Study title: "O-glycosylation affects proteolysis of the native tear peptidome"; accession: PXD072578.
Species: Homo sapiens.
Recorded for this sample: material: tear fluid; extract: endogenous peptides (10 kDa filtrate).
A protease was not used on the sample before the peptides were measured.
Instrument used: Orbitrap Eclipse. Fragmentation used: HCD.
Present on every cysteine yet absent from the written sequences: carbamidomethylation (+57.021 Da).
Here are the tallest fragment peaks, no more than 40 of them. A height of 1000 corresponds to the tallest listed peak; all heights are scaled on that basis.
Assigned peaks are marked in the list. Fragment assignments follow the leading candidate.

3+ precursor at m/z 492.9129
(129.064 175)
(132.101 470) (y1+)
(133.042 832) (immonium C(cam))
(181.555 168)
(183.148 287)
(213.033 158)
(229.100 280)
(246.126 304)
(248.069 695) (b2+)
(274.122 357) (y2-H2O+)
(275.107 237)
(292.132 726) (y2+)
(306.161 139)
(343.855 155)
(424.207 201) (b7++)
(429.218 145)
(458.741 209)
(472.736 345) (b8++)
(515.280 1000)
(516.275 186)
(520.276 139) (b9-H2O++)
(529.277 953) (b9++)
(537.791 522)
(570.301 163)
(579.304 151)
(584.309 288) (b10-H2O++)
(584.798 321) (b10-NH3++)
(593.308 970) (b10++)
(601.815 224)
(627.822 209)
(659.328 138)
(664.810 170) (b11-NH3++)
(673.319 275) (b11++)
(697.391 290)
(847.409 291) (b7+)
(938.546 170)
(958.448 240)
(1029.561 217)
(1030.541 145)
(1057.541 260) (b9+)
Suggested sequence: SCIKRDSPIQCI [99%]
Formula: C60H105N19O20S2; Precursor mass error: -3.8 ppm; Cleavages seen: 6 of 11; Taxon: Homo sapiens; Order taken from the database: S1-C2, I3-S7